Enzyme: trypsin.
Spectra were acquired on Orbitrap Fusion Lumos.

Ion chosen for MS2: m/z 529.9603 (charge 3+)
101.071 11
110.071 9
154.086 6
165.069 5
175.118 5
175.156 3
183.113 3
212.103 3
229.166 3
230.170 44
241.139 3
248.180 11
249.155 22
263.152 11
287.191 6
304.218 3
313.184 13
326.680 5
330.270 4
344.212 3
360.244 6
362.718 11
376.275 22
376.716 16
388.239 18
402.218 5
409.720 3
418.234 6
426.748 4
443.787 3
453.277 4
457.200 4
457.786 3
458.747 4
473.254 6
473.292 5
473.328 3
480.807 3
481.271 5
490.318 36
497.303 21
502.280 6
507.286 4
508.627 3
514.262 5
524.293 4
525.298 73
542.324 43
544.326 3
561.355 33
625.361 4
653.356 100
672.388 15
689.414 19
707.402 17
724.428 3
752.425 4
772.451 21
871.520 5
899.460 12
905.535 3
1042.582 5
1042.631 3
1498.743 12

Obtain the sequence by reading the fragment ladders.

The precursor m/z of 529.9603 at charge 3+ translates to a neutral mass of 1586.859 Da.

y series | from C-terminus | start H2O + H+ (19.018):
y1 376.275: +357.257 = K(+229.16)
y2 490.318: +114.043 = N
y3 561.355: +71.037 = A
y4 689.414: +128.059 = Q
How far from the last y ion to MH+? 898.45 = residues not identified by this step

Take a proton (1.007) as the start and read the b series from the N-terminus:
b1 287.191: +286.184 = G with the terminal +229.16
b2 388.239: +101.048 = T
b3 525.298: +137.059 = H
b4 653.356: +128.058 = Q
b5 752.425: +99.069 = V
b6 899.460: +147.035 = M(+15.99)

The matched peptide is (tmt)-GTHQVM(ox)QANK(tmt), calculated mass 1586.860 Da.

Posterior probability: 0.99
Assignments: y1 = 376.28 | y2 = 490.32 | y3 = 561.36 | y4 = 689.41 | b1 = 287.19 | b2 = 388.24 | b3 = 525.30 | b3++ = 263.15 | b4 = 653.36 | b5 = 752.43 | b5++ = 376.72 | b6 = 899.46 | b7++ = 514.26 | y2-NH3 = 473.29 | y3-NH3 = 544.33 | y4-NH3 = 672.39 | y5-CH4SO = 772.45 | y6-CH4SO = 871.52 | b3-H2O = 507.29 | a2 = 360.24 | a3 = 497.30 | a4 = 625.36 | a5 = 724.43 | prec-CH4SO+++ = 508.63 | Q immonium = 101.07 | H immonium = 110.07 | tag ion = 230.17